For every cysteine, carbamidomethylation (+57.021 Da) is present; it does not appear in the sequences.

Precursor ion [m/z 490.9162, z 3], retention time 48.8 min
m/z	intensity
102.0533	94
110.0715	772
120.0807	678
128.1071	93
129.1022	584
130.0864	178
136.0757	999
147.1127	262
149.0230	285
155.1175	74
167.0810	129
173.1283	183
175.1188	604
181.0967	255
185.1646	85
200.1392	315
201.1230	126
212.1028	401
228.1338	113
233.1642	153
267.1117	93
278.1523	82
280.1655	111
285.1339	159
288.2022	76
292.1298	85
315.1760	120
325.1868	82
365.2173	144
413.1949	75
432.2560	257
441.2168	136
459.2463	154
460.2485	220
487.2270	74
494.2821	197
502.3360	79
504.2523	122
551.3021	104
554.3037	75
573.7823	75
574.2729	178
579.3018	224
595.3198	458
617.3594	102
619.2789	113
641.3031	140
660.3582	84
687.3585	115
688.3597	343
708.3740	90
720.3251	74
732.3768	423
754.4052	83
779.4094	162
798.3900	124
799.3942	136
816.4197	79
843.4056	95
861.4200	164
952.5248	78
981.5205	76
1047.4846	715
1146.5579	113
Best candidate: PNIVGEEHYSVAR
Confidence: 99%
Precursor mass error: +0.3 ppm
Bonds covered: 8 of 12
Organism: Schistosoma mansoni
Order not fixed by the main ion series: P1-N2, G5-E6, S10-A12
Fragment assignments: 110.0715 is imm H | 136.0757 is imm Y | 175.1188 is y1 | 200.1392 is int. NI-CO | 212.1028 is b2 | 228.1338 is int. NI | 325.1868 is b3 | 432.2560 is y4 | 487.2270 is y8-NH3^2 | 573.7823 is y10^2 | 595.3198 is y5 | 732.3768 is y6 | 843.4056 is y7-H2O | 861.4200 is y7 | 1047.4846 is y9 | 1146.5579 is y10

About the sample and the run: Species of origin: Schistosoma mansoni. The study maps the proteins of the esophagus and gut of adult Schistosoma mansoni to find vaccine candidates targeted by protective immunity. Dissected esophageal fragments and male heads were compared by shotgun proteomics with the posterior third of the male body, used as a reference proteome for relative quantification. The sample: material: male head; time: adult, 45 days after mouse infection; sex: male. The proteins had been digested by trypsin.